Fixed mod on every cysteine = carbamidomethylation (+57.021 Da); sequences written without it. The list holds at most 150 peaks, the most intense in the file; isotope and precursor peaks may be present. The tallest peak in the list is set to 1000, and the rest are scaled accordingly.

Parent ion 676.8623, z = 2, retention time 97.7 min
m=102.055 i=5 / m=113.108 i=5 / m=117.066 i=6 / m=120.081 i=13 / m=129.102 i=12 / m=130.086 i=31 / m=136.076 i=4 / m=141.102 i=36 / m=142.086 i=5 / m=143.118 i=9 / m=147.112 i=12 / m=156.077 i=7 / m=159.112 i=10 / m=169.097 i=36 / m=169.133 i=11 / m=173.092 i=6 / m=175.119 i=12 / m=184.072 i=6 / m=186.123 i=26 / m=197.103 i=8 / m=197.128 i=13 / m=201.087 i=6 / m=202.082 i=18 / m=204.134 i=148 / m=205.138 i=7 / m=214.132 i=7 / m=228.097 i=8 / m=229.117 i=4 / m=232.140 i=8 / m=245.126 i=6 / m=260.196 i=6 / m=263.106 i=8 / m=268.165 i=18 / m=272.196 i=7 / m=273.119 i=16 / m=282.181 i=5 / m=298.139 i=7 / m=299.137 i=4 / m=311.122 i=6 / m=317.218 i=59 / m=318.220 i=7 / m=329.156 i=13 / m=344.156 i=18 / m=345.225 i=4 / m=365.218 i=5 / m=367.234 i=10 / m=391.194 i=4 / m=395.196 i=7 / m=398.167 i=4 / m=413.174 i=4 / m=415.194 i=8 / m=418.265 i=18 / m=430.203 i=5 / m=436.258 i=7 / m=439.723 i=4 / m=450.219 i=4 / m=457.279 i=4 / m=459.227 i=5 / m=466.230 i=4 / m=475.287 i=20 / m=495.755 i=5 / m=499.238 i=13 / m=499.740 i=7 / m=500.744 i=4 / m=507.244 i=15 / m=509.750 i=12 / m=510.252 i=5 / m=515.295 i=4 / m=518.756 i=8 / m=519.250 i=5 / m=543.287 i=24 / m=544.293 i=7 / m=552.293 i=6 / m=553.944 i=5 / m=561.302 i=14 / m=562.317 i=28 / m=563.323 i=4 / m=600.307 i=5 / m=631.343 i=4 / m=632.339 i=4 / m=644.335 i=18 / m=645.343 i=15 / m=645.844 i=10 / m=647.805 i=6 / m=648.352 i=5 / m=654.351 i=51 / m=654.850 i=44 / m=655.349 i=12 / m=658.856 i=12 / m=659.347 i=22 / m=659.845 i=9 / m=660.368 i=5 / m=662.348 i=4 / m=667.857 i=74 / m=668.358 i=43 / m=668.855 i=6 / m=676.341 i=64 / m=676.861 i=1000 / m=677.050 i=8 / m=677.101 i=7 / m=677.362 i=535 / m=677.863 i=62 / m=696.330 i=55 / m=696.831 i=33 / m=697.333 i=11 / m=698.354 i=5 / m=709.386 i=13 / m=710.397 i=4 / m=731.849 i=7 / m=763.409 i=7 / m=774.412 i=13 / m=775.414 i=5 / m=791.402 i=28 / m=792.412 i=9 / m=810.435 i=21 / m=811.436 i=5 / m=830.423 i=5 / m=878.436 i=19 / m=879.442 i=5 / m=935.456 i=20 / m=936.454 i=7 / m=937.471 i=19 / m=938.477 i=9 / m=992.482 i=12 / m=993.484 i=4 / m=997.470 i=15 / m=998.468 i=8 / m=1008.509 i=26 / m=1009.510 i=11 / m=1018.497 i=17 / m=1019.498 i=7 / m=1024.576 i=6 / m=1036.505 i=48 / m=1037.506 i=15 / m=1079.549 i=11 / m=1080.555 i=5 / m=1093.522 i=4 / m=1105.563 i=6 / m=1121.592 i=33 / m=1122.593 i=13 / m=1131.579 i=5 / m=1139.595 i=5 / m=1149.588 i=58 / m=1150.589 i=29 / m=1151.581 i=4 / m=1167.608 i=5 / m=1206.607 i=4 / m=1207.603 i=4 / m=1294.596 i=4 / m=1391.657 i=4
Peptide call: none found
Observed mass: 1351.710 Da

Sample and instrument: Sample details: organism: Synechococcus; treatment: cyanophage infection. Enzyme used for proteolysis: trypsin. Mass spectrometer Q Exactive, fragmentation HCD.